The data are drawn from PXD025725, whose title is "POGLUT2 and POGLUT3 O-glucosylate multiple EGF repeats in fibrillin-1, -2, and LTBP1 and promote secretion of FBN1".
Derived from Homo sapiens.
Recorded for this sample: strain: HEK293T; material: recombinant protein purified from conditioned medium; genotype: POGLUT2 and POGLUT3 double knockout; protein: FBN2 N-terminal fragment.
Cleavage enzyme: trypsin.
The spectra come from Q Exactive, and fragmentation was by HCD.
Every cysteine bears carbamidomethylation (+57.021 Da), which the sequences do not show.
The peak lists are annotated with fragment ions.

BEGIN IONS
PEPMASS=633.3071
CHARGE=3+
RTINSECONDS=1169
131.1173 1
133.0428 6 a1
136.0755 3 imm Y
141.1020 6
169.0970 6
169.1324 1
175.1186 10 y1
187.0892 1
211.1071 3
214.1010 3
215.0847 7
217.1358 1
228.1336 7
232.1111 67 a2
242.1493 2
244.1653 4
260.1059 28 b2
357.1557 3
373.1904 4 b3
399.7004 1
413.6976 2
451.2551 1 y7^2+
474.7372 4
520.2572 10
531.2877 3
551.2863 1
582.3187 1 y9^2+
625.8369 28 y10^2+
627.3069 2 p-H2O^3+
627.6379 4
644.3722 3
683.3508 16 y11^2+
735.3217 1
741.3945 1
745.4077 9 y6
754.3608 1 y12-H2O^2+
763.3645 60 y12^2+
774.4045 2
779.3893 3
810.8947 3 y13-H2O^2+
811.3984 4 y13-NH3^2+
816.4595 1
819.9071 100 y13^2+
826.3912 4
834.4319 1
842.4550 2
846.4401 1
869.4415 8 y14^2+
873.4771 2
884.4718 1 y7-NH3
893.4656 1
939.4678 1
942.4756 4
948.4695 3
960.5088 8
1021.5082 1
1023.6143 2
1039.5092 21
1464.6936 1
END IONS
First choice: CVICDSYVRPCTLVR
Probability: 0.99
Mods: only the fixed ones; Molecular formula: C79H132N24O24S3; Calculated mass: 1896.9008 Da; Intensity explained: 73%; Bonds covered: 9 of 14; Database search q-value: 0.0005; From protein: PHD finger-like domain-containing protein 5A (PHF5A, Q7RTV0); Location: 30-44; Precursor neutral mass: 1896.899 Da; Order taken from the database: Y7-V8, P10-V14